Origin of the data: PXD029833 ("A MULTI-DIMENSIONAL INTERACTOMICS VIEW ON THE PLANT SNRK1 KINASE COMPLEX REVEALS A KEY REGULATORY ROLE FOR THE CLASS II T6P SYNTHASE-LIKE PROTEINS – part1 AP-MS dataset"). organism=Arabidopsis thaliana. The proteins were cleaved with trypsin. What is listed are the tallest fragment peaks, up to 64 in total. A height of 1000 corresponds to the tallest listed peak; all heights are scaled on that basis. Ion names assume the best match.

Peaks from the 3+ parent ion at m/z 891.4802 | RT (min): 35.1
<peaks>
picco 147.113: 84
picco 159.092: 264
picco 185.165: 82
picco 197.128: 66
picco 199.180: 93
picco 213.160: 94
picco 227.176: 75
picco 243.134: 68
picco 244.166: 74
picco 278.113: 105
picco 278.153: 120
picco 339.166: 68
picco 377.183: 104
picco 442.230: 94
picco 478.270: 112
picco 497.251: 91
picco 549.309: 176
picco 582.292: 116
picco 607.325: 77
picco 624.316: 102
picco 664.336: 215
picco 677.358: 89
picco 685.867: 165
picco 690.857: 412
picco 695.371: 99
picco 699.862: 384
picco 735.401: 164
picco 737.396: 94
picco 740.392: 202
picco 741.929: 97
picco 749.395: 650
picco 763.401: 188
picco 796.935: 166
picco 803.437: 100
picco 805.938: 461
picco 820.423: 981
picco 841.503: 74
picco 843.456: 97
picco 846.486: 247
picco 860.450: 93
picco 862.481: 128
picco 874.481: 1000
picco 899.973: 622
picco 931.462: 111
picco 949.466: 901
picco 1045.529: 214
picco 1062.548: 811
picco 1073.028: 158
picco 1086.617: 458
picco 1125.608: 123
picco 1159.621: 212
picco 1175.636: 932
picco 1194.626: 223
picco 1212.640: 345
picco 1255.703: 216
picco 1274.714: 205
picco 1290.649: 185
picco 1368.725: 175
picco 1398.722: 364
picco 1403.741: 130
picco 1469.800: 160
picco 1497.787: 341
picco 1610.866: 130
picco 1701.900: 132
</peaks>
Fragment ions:
147.113,y1
278.153,y2
478.270,y4
549.309,y5
664.336,y6
763.401,y7
820.423,y8
949.466,y9
1062.548,y10
1175.636,y11
1274.714,y12
1701.900,y16
899.973,y17(2+)
803.437,b7
874.481,b8
1125.608,b11
1212.640,b12
1398.722,b13
699.862,b13(2+)
1497.787,b14
749.395,b14(2+)
1610.866,b15
805.938,b15(2+)
862.481,b16(2+)
931.462,y9-H2O
1045.529,y10-NH3
1194.626,b12-H2O
690.857,b13-H2O(2+)
740.392,b14-H2O(2+)
796.935,b15-H2O(2+)
846.486,a8
1469.800,a14
185.165,int. VL-CO
197.128,int. PV
199.180,int. LI-CO
213.160,int. VL
227.176,int. LI
243.134,int. IE
339.166,int. PPGS
442.230,int. PVSSA
624.316,int. PPGSWV
159.092,Imm-W
Assignment: YRIPVSSAPPGSWVLIEGVDASIMK
P(correct): 99%
Could also be: n/a
Mods: none
Chemical formula: C122H194N30O35S
Mass error: +5.4 ppm
Explained intensity: 80%
Cleavages seen: 16 of 24
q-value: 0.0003
Order not shown by the fragments: Y1-S7, P10-G11, S22-I23